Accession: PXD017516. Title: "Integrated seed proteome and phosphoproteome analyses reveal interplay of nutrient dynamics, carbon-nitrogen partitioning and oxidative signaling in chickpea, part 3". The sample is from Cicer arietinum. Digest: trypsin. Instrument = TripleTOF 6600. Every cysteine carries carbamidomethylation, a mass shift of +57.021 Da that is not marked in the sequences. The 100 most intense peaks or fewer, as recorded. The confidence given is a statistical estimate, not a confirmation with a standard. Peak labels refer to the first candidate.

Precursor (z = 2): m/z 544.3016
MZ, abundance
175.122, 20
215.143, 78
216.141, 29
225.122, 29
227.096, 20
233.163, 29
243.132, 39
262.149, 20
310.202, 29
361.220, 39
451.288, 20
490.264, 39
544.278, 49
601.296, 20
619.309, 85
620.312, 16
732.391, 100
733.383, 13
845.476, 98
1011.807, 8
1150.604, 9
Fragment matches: 175.122 y1 +R, 262.149 y2 +S, 361.220 y3 +V, 490.264 y4 +E, 619.309 y5 +E, 732.391 y6 +L, 845.476 y7 +L, 243.132 b2 +EL, 601.296 y5-H2O, 225.122 b2-H2O, 451.288 b4-H2O, 215.143 a2, 620.312 y5 isotope
Top candidate: ELLLEEVSR
Match confidence: 99%
PTMs: none
Precursor error: -3.2 ppm
Bond coverage: 7 of 8
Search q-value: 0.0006
Neutral mass: 1086.589 Da
Order taken from the database: E1-L2